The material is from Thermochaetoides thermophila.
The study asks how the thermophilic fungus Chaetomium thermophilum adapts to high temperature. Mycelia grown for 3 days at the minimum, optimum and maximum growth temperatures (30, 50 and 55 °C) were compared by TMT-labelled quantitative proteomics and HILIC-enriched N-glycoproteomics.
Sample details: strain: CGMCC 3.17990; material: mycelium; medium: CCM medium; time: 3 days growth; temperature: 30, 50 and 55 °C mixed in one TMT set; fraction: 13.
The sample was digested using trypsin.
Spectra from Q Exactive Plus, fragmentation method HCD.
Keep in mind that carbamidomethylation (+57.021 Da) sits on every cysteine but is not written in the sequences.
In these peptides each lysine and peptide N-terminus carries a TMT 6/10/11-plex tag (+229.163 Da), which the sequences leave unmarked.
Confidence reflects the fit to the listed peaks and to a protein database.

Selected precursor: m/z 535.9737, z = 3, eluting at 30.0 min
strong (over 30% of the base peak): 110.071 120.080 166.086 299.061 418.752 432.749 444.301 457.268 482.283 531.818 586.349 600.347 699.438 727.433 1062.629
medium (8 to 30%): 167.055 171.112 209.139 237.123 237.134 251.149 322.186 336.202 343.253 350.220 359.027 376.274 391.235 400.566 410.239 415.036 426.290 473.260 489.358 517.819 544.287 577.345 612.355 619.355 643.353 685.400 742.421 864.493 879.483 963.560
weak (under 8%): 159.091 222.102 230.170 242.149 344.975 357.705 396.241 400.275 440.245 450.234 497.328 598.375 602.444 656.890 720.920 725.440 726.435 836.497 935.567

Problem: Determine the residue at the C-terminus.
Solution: Phenylalanine (F)

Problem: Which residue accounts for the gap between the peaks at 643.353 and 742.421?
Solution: The peaks are 99.068 apart, matching valine (V) with residue mass 99.068.

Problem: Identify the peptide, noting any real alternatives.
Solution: LTPWHVVHLGAF
Conf.: firm, 99%

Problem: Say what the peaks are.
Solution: 110.071: imm H, 120.080: imm F, 159.091: imm W, 166.086: y(1), 171.112: internal LG, 209.139: internal HV-CO, 230.170: cleaved tag, 237.123: y(2), 237.134: internal HV, 242.149: internal LGA, 251.149: internal HL, 336.202: internal HVV, 343.253: b(1), 350.220: internal VHL, 426.290: b(2)-H2O, 432.749: b(5)(2+), 440.245: y(8)(2+), 444.301: b(2), 473.260: internal HVVH, 482.283: b(6)(2+), 531.818: b(7)(2+), 544.287: y(5), 600.347: b(8)(2+), 643.353: y(6), 656.890: b(9)(2+), 685.400: b(10)(2+), 699.438: a(4), 720.920: b(11)(2+), 727.433: b(4), 742.421: y(7), 836.497: a(5), 864.493: b(5), 879.483: y(8), 935.567: a(6), 963.560: b(6), 1062.629: b(7)

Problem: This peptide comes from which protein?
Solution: NADH:flavin oxidoreductase/NADH oxidase N-terminal domain-containing protein (CTHT_0052870, G0SDS9, Chaetomium thermophilum), residues 72 to 83.